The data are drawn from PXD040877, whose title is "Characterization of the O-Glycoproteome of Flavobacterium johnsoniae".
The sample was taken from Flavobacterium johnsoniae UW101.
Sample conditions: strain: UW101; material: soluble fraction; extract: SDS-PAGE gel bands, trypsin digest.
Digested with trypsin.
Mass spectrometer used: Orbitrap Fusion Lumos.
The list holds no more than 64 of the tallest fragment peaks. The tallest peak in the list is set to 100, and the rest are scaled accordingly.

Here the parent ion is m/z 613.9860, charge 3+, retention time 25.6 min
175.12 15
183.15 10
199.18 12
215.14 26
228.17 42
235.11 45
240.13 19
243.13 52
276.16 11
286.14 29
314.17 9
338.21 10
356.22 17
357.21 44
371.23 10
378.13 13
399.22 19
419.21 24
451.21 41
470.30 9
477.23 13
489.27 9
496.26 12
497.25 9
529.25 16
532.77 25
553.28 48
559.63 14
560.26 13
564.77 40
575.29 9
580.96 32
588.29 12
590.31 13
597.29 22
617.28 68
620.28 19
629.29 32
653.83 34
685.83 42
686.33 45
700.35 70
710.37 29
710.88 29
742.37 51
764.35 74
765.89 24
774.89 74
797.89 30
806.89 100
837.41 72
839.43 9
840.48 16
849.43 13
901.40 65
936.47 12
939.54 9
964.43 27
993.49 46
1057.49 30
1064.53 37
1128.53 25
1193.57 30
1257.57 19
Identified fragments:
y1 175.12
y2 276.16
y4 560.26
y5 617.28
y6 764.35
y7 901.40
y7 2+ 451.21
y9 1057.49
y9 2+ 529.25
y10 1128.53
y10 2+ 564.77
y11 1257.57
y11 2+ 629.29
y12 2+ 685.83
y13 2+ 742.37
y14 2+ 806.89
y15 3+ 580.96
b2 228.17
b3 357.21
b4 470.30
b8 840.48
b9 939.54
y4-CH4SO 496.26
y5-CH4SO 553.28
y6-CH4SO 700.35
y7-CH4SO 837.41
y7-CH4SO 2+ 419.21
y8-CH4SO 936.47
y9-CH4SO 993.49
y9-CH4SO 2+ 497.25
y10-CH4SO 1064.53
y10-CH4SO 2+ 532.77
y11-CH4SO 1193.57
y11-CH4SO 2+ 597.29
y11-H2O 2+ 620.28
y12-CH4SO 2+ 653.83
y13-CH4SO 2+ 710.37
y14-CH4SO 2+ 774.89
y14-H2O 2+ 797.89
EL-CO internal 215.14
EL internal 243.13
LEA internal 314.17
ELL-H2O internal 338.21
ELL internal 356.22
KEL internal 371.23
y12 2+ isotope 686.33
y13-CH4SO 2+ isotope 710.88
Hits:
1) VKELLEAGVHFGHM[Oxidation]TR (prob. 0.90)
2) VKELLEAGVHFGH[Oxidation]MTR (prob. 0.10)
Localization is not certain.
PTMs: oxidation on M14 | Chemical formula: C81H130N24O23S | Theoretical neutral mass: 1838.9461 Da | Precursor mass error: -5.4 ppm | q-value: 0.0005 | From protein: Small ribosomal subunit protein uS2 (rpsB, A5FJG9) | Location: 7-22 | Taxon: Flavobacterium johnsoniae